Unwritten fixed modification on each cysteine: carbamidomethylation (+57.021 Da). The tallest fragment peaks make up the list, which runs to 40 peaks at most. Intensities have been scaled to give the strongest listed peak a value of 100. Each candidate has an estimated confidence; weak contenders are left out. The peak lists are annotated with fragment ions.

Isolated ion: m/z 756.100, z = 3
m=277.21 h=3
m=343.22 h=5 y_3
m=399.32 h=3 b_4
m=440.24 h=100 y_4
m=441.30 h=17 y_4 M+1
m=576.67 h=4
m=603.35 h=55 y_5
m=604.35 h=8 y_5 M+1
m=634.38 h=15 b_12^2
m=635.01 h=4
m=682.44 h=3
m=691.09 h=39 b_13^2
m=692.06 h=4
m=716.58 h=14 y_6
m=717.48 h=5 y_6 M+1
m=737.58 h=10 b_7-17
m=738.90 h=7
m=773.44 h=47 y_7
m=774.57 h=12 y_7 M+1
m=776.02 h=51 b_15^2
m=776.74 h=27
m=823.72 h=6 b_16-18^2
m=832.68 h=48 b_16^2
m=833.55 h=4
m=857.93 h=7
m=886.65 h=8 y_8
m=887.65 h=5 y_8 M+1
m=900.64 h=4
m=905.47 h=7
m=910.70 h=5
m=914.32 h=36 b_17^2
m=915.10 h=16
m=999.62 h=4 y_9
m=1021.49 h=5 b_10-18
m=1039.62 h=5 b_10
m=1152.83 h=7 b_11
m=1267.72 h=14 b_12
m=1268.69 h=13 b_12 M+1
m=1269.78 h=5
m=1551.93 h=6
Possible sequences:
#1 ILTANQLGDILDILGLYPPAR (prob. 0.99)
Mods: none
Calculated mass: 2265.2733 Da
Share of listed intensity explained: 83%
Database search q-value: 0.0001
Protein match: RNA-editing substrate-binding complex 8 protein HEAT repeats domain-containing protein (Tb10.6k15.0150, Q389W4)
Taxon: Trypanosoma brucei
Residues the ladder does not order: I1-A4, N5-I10, P19-R21

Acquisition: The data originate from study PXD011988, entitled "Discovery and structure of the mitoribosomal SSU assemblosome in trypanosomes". Sample organism: Trypanosoma brucei brucei TREU927. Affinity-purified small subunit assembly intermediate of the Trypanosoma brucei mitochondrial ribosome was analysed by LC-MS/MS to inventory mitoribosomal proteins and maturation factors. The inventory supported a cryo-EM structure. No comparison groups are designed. Sample conditions: strain: TREU927; material: affinity-purified mitoribosomal small subunit assembly intermediate. Proteins were subjected to digestion with trypsin. The instrument in this experiment was LTQ Orbitrap Elite. The fragment scans are low resolution (about ±0.5 m/z).